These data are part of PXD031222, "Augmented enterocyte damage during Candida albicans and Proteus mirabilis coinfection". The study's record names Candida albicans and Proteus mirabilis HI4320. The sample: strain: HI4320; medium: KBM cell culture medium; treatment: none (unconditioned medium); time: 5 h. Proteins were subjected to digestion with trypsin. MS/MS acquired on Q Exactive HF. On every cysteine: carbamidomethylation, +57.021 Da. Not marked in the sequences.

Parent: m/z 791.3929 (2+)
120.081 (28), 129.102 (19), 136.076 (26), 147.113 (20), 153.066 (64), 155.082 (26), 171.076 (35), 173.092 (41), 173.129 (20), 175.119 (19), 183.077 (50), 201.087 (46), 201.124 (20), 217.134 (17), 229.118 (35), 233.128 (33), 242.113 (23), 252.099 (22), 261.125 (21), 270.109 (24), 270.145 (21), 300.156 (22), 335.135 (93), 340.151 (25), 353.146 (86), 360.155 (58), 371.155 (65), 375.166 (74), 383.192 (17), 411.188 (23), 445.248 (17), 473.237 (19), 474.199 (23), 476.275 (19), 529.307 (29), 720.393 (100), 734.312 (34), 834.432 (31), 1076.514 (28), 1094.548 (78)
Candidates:
- EASTVPYNPFDLTK	0.90
Molecular formula: C72H108N16O24
Theoretical neutral mass: 1580.7722 Da
Explained intensity: 52%
Cleavages seen: 6 of 13
Precursor neutral mass: 1580.771 Da
Peak assignments:
| m/z | ion |
|---|---|
| 147.113 | y1 |
| 476.275 | y4 |
| 720.393 | y6 |
| 834.432 | y7 |
| 1094.548 | y9 |
| 201.087 | b2 |
| 129.102 | y1-18 |
| 183.077 | b2-18 |
| 270.109 | b3-18 |
| 371.155 | b4-18 |
| 173.092 | a2 |
| 360.155 | int PFD |
| 375.166 | int PYN |
| 473.237 | int PFDL |
| 474.199 | int NPFD |
| 734.312 | int PYNPFD |
| 120.081 | imm. F |
| 136.076 | imm. Y |